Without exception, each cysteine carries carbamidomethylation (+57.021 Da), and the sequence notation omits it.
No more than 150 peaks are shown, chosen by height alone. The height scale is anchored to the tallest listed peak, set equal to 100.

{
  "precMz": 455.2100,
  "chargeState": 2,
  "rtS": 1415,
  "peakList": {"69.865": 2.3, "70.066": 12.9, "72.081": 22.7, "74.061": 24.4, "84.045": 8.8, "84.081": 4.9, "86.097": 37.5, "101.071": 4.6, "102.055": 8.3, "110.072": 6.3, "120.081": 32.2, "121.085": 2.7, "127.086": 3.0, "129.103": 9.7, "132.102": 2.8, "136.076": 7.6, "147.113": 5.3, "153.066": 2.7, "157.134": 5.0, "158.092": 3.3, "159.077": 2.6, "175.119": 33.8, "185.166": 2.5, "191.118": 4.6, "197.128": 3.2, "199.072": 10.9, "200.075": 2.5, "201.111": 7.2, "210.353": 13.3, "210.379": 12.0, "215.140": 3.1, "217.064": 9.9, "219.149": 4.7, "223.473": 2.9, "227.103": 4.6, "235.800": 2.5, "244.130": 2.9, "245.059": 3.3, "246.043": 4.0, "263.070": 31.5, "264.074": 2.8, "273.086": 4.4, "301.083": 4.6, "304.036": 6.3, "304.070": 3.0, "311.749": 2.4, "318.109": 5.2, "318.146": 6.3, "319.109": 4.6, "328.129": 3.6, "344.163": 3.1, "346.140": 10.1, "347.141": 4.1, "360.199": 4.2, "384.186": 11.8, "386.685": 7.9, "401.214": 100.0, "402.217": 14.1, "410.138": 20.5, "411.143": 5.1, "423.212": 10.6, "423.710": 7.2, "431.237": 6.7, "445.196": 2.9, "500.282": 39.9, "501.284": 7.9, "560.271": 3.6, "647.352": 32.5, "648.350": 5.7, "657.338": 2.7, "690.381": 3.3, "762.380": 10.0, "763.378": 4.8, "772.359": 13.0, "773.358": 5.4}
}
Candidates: {"M[Oxidation]DFVPER": 0.99}
PTMs: oxidation on M1
Chemical formula: C39H60N10O13S
Monoisotopic mass: 908.4062 Da
Mass error: -0.8 ppm
Explained intensity: 62%
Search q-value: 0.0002
Measured neutral mass: 908.405 Da
Order not shown by the fragments: P5-E6
Fragment ions:
ion	m/z
y1+	175.119
y3+	401.214
y4+	500.282
y5+	647.352
y6+	762.380
b2+	263.070
b3+	410.138
y1-NH3+	158.092
y3-NH3+	384.186
b2-CH4SO+	199.072
b2-H2O+	245.059
b3-CH4SO+	346.140
precursor-CH4SO++	423.212
internal-VP	197.128
internal-PE	227.103
Imm-P	70.066
Imm-V	72.081
Imm-E-H2O	84.045
Imm-E	102.055
Imm-F	120.081
Imm-F isotope	121.085
b2-CH4SO+ isotope	200.075
b2+ isotope	264.074
b3-CH4SO+ isotope	347.141
y3+ isotope	402.217
b3+ isotope	411.143
precursor-CH4SO++ isotope	423.710
y4+ isotope	501.284
y5+ isotope	648.350
y6+ isotope	763.378

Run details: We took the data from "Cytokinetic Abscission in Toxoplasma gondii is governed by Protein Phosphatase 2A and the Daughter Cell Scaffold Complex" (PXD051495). The sample analysed here came from Toxoplasma gondii. The protein sample was treated with trypsin for digestion. The instrument was Q Exactive HF.